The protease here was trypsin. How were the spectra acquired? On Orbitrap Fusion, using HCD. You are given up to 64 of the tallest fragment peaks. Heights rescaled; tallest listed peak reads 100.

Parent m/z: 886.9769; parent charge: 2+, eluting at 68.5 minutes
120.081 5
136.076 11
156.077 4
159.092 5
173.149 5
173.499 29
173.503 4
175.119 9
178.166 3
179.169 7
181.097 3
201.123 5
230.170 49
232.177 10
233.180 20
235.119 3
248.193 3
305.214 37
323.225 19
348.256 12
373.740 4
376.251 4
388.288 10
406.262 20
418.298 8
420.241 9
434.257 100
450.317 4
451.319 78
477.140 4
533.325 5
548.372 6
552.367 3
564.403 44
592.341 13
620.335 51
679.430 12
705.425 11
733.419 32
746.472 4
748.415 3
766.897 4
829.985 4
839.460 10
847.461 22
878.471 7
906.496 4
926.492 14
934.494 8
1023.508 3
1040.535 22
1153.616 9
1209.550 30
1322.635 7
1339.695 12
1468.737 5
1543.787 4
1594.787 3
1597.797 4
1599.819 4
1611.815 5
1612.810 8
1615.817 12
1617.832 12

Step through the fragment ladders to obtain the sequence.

The precursor ion (m/z 886.9769, charge 2+) has a neutral mass of 1771.939 Da.

y series, read from the C-terminus, starting from water plus a proton (19.018):
y1 451.319: +432.301 = K(+304.21)
y2 564.403: +113.084 = L/I
y3 679.430: +115.027 = D
y4 839.460: +160.030 = C(+57.02)
y5 926.492: +87.032 = S
y6 1040.535: +114.043 = N
y7 1153.616: +113.081 = L/I
y8 1339.695: +186.079 = W
Step from the last y ion to MH+: 433.25 = E with the terminal +304.21

The b-ion series, read from the N-terminus, with a start of 1.007 (one proton):
b1 434.257: +433.250 = E with the terminal +304.21
b2 620.335: +186.078 = W
b3 733.419: +113.084 = L/I
b4 847.461: +114.042 = N
b5 934.494: +87.033 = S
b7 1209.550: +275.056 = tentatively C(+57.02) + D, order unknown
b8 1322.635: +113.085 = L/I
The whole peptide (MH+ - H2O) lies 432.30 above the last b ion, matching K(+304.21)

The peptide that matches is (+304.21)-EWLNSC(+57.02)DLK(+304.21), with a calculated mass of 1771.942 Da. The steps do not tell L from I, so the letters chosen there are not shown by the ladders.

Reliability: near certain
Matched peaks: 159.092 is Imm-W | 305.214 is tag ion | 406.262 is a1 | 434.257 is b1 | 451.319 is y1 | 477.140 is NSC(+57.02)D internal | 564.403 is y2 | 592.341 is a2 | 620.335 is b2 | 679.430 is y3 | 705.425 is a3 | 733.419 is b3 | 839.460 is y4 | 847.461 is b4 | 878.471 is precursor-NH3++ | 906.496 is a5 | 926.492 is y5 | 934.494 is b5 | 1023.508 is y6-NH3 | 1040.535 is y6 | 1153.616 is y7 | 1209.550 is b7 | 1322.635 is b8 | 1339.695 is y8